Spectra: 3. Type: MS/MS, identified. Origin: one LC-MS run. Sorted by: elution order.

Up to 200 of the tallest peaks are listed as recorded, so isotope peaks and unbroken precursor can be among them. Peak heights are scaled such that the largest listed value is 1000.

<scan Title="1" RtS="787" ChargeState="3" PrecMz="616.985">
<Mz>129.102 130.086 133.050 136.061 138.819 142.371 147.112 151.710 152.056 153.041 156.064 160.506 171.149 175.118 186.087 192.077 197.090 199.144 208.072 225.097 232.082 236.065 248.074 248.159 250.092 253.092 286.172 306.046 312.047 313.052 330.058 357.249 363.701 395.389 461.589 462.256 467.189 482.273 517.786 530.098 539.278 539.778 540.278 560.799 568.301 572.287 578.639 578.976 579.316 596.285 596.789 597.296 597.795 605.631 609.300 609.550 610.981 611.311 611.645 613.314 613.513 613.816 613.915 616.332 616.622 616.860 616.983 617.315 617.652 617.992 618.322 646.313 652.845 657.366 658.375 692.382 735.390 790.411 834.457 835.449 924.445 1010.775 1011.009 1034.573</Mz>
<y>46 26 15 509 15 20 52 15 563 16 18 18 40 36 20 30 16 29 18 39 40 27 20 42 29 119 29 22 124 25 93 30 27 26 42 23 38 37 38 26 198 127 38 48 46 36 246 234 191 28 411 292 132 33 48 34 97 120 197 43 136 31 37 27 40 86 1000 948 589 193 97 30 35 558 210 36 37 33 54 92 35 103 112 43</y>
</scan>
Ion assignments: 175.118: y1+ +R, 657.366: y6+, 578.639: y15+++, 253.092: b2+ +DH, 467.189: b4+ +VD, 539.278: b9++, 596.789: b10++ +D, 790.411: y14-NH3++, 225.097: a2+, 610.981: prec-H2O+++, 611.311: prec-NH3+++, 616.983: prec+++, 539.778: b9++ isotope, 540.278: b9++ 2nd isotope, 578.976: y15+++ isotope, 579.316: y15+++ 2nd isotope, 597.296: b10++ isotope, 597.795: b10++ 2nd isotope, 611.645: prec-NH3+++ isotope, 617.315: prec+++ isotope, 617.652: prec+++ 2nd isotope, 617.992: prec+++ 3rd isotope, 658.375: y6+ isotope
Peptide: DHVDNAIRRDPVTGQR
Est. probability: 0.90
Also possible: none close
Matched intensity: 63%

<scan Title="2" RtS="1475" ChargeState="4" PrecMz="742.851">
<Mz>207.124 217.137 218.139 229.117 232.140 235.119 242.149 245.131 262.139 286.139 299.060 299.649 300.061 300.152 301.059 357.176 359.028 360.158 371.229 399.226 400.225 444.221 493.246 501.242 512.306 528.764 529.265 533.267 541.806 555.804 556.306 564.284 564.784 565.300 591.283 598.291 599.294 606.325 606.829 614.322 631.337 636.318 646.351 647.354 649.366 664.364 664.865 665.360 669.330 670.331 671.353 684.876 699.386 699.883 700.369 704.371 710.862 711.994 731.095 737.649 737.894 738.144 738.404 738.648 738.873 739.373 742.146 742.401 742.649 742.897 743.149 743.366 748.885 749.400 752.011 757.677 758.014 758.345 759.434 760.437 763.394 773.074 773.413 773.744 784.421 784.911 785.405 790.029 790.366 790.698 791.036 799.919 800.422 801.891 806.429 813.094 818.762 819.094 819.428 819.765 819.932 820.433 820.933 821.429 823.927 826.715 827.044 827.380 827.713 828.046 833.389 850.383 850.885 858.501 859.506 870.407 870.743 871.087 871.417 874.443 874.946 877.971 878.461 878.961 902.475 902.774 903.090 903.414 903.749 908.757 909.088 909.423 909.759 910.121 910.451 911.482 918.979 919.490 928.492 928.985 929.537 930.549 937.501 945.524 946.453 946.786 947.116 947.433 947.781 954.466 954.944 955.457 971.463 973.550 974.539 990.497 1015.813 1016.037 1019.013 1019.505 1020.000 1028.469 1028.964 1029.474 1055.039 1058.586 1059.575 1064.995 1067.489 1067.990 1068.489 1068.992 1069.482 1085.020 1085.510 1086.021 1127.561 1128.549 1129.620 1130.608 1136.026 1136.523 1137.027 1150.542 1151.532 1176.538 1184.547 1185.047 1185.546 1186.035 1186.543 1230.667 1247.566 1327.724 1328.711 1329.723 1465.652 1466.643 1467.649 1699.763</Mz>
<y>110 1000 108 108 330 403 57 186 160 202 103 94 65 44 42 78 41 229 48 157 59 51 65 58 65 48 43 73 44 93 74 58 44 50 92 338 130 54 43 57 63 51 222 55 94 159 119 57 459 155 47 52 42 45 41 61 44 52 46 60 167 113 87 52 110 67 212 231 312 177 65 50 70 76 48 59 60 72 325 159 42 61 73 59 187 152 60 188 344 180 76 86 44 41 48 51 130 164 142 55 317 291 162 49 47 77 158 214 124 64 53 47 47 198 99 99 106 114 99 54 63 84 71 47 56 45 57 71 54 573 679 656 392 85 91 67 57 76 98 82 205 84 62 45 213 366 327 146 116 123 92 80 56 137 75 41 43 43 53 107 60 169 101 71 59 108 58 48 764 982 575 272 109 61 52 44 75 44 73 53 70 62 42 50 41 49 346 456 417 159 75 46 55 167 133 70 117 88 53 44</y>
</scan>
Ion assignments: 232.140: y2+ +GR, 444.221: y4+ +PD, 501.242: y5+ +G, 598.291: y6+ +P, 299.649: y6++, 669.330: y7+ +A, 1067.489: y19++, 711.994: y19+++, 1136.026: y20++ +H, 757.677: y20+++, 1184.547: y21++ +P, 790.029: y21+++, 870.407: y23+++ +LQ, 908.757: y24+++ +D, 946.453: y25+++ +L, 245.131: b2+ +ML, 360.158: b3+ +D, 1150.542: b19++, 217.137: a2+, 357.176: int DLQ, 218.139: a2+ isotope, 300.152: y6++ isotope, 599.294: y6+ isotope, 670.331: y7+ isotope, 758.014: y20+++ isotope, 758.345: y20+++ 2nd isotope, 790.366: y21+++ isotope, 790.698: y21+++ 2nd isotope, 791.036: y21+++ 3rd isotope, 870.743: y23+++ isotope, 909.088: y24+++ isotope, 909.423: y24+++ 2nd isotope, 909.759: y24+++ 3rd isotope, 946.786: y25+++ isotope, 947.116: y25+++ 2nd isotope, 1067.990: y19++ isotope, 1068.489: y19++ 2nd isotope, 1068.992: y19++ 3rd isotope, 1136.523: y20++ isotope, 1137.027: y20++ 2nd isotope, 1185.047: y21++ isotope, 1185.546: y21++ 2nd isotope
Peptide: MLDLQPHPEGGWYRQTFQDAPGPDGR
Est. probability: 0.90
Also possible: none close
Matched intensity: 45%

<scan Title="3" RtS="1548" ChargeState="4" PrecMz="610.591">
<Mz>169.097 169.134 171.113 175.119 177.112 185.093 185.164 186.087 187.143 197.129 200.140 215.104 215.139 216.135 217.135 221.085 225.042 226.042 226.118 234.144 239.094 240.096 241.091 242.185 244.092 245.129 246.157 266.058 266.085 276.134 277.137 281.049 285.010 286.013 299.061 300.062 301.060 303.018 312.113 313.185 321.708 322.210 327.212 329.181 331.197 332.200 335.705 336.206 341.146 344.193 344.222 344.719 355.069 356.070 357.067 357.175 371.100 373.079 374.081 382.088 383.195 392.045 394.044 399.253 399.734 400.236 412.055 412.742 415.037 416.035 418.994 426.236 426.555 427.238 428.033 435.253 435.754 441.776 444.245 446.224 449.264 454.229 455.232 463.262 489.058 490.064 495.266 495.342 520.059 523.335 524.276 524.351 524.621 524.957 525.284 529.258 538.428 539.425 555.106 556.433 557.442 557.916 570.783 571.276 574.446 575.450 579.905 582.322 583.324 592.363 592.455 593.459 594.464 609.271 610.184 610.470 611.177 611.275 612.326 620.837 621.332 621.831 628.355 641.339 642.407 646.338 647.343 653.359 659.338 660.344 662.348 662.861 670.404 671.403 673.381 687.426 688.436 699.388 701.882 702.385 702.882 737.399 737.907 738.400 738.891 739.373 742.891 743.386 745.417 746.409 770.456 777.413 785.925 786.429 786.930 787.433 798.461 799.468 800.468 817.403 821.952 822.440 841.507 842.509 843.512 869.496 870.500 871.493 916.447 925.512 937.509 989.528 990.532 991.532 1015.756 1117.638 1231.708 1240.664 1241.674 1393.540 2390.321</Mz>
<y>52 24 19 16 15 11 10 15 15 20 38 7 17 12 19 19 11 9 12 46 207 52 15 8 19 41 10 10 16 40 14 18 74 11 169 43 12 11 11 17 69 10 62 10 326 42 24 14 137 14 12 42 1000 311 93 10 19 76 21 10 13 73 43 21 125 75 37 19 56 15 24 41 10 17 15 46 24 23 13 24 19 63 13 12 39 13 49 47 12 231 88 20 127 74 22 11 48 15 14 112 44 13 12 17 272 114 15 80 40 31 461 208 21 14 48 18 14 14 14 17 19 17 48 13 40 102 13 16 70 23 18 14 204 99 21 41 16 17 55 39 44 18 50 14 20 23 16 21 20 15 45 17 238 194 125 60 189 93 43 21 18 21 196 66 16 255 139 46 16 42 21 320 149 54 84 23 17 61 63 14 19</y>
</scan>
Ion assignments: 234.144: y2+ +SK, 331.197: y3+ +P, 446.224: y4+ +D, 646.338: y6+ +SI, 745.417: y7+ +V, 989.528: y9+ +PF, 495.266: y9++, 701.882: y13++, 737.399: y14++ +A, 785.925: y15++ +P, 171.113: b2+ +AV, 327.212: b3+ +R, 523.335: b5+ +PV, 670.404: b6+ +F, 335.705: b6++, 798.461: b7+ +Q, 399.734: b7++, 869.496: b8+ +A, 435.253: b8++, 216.135: y2-H2O+, 313.185: y3-H2O+, 215.104: y4-NH3++, 777.413: y15-NH3++, 495.342: a5+, 642.407: a6+, 841.507: a8+, 226.118: int PAG, 244.092: int AGD, 341.146: int PAGD, 357.175: int AGDL, 454.229: int PAGDL, 582.322: int PAGDLK, 659.338: int PFVSID, 332.200: y3+ isotope, 336.206: b6++ isotope, 400.236: b7++ isotope, 435.754: b8++ isotope, 455.232: int PAGDL isotope, 583.324: int PAGDLK isotope, 647.343: y6+ isotope, 660.344: int PFVSID isotope, 671.403: b6+ isotope, 702.385: y13++ isotope, 702.882: y13++ 2nd isotope, 786.429: y15++ isotope, 786.930: y15++ 2nd isotope, 787.433: y15++ 3rd isotope, 799.468: b7+ isotope, 800.468: b7+ 2nd isotope, 842.509: a8+ isotope, 843.512: a8+ 2nd isotope, 870.500: b8+ isotope, 990.532: y9+ isotope, 991.532: y9+ 2nd isotope
Peptide: AVRPVFQAPAGDLKPFVSIDPSK
Est. probability: 0.99
Also possible: none close
Matched intensity: 42%

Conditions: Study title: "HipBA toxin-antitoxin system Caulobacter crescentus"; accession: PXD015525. Species sampled: Caulobacter vibrioides NA1000. The study examines three hipBA toxin-antitoxin modules in Caulobacter crescentus and their role in antibiotic persistence and phosphorylation of aminoacyl-tRNA synthetases. These runs are an initial phosphoproteome of unstressed wild-type NA1000 in exponential growth, analysed as strong cation exchange fractions enriched for phosphopeptides. Conditions of this sample: strain: NA1000; material: cells; genotype: wild type; time: exponential phase; medium: PYE; extract: SCX fraction, IMAC phosphopeptide enrichment. Digested with trypsin. Data were collected with HCD fragmentation on Q Exactive.